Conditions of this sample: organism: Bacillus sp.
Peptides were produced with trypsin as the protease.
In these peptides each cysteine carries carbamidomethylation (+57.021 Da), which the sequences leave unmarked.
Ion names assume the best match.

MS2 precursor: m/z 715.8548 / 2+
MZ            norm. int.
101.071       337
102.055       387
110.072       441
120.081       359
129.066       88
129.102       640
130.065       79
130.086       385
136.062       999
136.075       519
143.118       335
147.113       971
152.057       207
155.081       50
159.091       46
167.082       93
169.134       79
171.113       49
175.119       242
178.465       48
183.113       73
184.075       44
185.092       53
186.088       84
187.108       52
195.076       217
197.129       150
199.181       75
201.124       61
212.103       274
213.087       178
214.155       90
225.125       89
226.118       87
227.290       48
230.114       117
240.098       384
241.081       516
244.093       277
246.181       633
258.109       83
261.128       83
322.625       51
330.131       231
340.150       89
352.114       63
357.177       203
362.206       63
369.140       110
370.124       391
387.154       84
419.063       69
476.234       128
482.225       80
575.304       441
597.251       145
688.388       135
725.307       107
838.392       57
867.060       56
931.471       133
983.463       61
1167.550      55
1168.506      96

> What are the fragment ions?
147.113 (y1+), 246.181 (y2+), 476.234 (y4+), 575.304 (y5+), 688.388 (y6+), 931.471 (y8+), 258.109 (b2+), 387.154 (b3+), 129.102 (y1-H2O+), 130.086 (y1-NH3+), 240.098 (b2-H2O+), 241.081 (b2-NH3+), 369.140 (b3-H2O+), 370.124 (b3-NH3+), 482.225 (b4-H2O+), 597.251 (b5-H2O+), 725.307 (b6-H2O+), 838.392 (b7-H2O+), 1168.506 (b10-NH3+), 101.071 (a1+), 230.114 (a2+), 244.093 (internal-DQ), 330.131 (internal-VDD), 357.177 (internal-LDQ), 102.055 (immonium E)

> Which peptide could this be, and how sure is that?
  QEELDQIVDDVK - very high, 99%